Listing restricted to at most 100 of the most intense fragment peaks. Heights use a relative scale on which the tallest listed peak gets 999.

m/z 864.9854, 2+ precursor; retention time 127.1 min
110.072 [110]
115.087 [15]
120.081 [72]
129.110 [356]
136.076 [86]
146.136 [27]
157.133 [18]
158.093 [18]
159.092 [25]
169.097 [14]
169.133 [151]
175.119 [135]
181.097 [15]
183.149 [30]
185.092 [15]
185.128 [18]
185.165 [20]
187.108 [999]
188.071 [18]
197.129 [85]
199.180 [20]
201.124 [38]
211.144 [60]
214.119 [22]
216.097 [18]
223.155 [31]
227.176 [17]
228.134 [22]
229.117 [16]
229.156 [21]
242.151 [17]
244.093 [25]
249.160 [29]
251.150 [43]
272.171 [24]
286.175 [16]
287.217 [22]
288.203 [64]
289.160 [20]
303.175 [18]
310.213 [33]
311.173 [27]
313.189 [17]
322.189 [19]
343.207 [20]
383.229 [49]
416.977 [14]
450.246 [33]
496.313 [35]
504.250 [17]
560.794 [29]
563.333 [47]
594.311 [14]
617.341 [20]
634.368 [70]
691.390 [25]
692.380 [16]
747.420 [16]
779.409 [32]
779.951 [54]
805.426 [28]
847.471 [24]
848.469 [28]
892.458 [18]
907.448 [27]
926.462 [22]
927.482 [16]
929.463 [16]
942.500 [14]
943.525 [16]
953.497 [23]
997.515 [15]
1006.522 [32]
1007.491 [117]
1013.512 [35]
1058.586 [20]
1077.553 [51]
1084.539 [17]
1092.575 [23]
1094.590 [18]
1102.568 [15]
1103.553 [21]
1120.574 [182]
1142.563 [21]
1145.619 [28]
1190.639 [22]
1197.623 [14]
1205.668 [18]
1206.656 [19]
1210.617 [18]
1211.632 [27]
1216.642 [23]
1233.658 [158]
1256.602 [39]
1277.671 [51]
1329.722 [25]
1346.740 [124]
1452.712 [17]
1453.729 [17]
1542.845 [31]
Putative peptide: HIAQLAGNSDLILPVPA
Chance of being right: 99%
Mods: none
Calculated mass: 1727.9570 Da
Precursor error: -0.4 ppm
Intensity explained: 60%
Bond coverage: 14 of 16
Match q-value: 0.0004
From protein: Gamma-enolase (ENO2, P09104)
Observed mass: 1727.956 Da
Residues the ladder does not order: H1-I2, P16-A17
Assignments: {"110.07": "imm H", "157.13": "internal IA-CO", "169.10": "y2-H2O", "169.13": "internal PV-CO", "183.15": "internal LP-CO", "185.13": "internal IA", "187.11": "y2", "197.13": "internal PV", "199.18": "internal LI-CO", "201.12": "internal DL-CO", "211.14": "internal LP", "223.16": "a2", "227.18": "internal LI", "229.12": "internal DL", "242.15": "internal QL", "251.15": "b2", "286.18": "y3", "310.21": "internal LPV", "313.19": "internal IAQ", "322.19": "b3", "383.23": "y4", "450.25": "b4", "496.31": "y5", "504.25": "b10++", "560.79": "b11++", "563.33": "b5", "617.34": "b12++", "634.37": "b6", "691.39": "b7", "805.43": "b8", "892.46": "b9", "1007.49": "b10", "1092.58": "a11", "1102.57": "b11-H2O", "1103.55": "b11-NH3", "1120.57": "b11", "1205.67": "a12", "1216.64": "b12-NH3", "1233.66": "b12", "1329.72": "b13-NH3", "1346.74": "b13", "1542.85": "b15"}

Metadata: Species: Homo sapiens. Sample details: material: brain tissue, entorhinal cortex; clinical group: Alzheimer's disease (Braak stage III-IV); extract: NAS-d3 chemical acetylation, unenriched peptides (global proteome and acetylome). The protease used was trypsin. Run on Q Exactive HF, fragmented with HCD.